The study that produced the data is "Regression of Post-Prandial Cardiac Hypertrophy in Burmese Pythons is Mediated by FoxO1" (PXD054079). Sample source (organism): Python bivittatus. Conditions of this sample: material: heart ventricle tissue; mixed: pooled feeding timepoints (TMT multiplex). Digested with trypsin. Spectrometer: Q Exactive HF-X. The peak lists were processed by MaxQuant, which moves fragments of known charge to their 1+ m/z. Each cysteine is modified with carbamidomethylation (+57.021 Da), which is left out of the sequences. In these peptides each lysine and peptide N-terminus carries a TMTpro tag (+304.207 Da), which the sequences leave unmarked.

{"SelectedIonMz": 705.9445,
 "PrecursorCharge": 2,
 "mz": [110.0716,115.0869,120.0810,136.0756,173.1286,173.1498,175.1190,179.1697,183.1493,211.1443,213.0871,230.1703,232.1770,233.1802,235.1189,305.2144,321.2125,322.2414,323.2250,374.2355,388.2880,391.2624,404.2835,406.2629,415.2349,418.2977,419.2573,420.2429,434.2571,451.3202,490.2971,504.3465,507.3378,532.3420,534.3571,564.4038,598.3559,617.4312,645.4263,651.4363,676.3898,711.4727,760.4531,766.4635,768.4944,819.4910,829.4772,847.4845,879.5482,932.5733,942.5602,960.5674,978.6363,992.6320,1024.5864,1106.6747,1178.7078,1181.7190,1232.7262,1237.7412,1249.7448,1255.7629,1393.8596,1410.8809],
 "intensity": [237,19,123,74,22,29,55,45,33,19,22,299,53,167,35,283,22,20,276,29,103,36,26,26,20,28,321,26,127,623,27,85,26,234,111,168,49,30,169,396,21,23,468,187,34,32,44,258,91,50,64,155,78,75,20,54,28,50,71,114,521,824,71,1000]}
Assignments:
mz,ion
1410.8809,precursor
451.3202,y1
760.4531,b4
651.4363,y3
419.2573,b1
305.2144,intact tag
847.4845,b5
532.3420,b2
766.4635,y4
645.4263,b3
564.4038,y2
960.5674,b6
879.5482,y5
504.3465,a2
992.6320,y6
942.5602,b6-18
932.5733,a6
829.4772,b5-18
391.2624,a1
819.4910,a5
617.4312,a3
Proposed peptide: NLLDSIK
How sure: 99%
Chemical formula: C51[13C]14H113N11[15N]4O18 | Precursor mass error: +0.4 ppm | Explained intensity: 54% | Bonds covered: 6 of 6 | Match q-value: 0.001